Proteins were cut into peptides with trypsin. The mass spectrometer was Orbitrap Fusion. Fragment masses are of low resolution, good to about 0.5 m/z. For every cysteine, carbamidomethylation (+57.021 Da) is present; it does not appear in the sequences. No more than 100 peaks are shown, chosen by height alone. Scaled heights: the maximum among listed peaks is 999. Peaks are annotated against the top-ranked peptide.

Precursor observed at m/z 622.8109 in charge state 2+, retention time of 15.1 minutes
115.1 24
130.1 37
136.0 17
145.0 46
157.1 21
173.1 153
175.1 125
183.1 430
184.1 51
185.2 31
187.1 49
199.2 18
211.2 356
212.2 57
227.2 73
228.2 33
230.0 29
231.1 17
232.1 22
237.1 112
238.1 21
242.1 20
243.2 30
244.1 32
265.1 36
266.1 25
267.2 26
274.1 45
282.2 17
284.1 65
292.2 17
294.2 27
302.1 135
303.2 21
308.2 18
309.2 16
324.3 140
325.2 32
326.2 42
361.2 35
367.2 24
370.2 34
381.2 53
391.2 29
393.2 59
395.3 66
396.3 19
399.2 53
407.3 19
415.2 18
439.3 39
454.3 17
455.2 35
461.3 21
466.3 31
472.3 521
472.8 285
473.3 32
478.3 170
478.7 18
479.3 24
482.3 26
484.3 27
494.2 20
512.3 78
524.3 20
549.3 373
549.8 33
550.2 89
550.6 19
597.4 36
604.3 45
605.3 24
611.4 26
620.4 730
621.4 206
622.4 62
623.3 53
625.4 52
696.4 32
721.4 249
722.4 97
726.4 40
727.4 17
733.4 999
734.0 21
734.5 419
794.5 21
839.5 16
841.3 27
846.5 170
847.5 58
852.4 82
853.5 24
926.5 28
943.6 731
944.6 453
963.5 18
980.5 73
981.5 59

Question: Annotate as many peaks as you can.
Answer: 145.0 a2+; 157.1 y1-H2O+; 173.1 b2+; 175.1 y1+; 274.1 a3+; 284.1 b3-H2O+; 302.1 b3+; 381.2 b4-H2O+; 391.2 y3+; 399.2 b4+; 461.3 y4-NH3+; 472.3 y9++; 478.3 y4+; 484.3 a5+; 512.3 b5+; 549.3 y5+; 597.4 a6+; 620.4 y6+; 621.4 y6+ 13C; 625.4 b6+; 696.4 b7+; 733.4 y7+; 846.5 y8+; 847.5 y8+ 13C; 926.5 y9-NH3+; 943.6 y9+; 944.6 y9+ 13C

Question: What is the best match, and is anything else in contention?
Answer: DGEPILAASTDR
Confidence: 99%

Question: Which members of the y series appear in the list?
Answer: y1, y3, y4, y5, y6, y7, y8 and y9.

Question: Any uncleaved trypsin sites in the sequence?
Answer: No.

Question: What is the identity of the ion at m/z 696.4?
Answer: For m/z 696.4, the assignment is b7+: the first 7 residues (DGEPILA), charge 1+.

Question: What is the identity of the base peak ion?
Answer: Peak m/z 733.4 -> y7+: the last 7 residues (LAASTDR), charge 1+.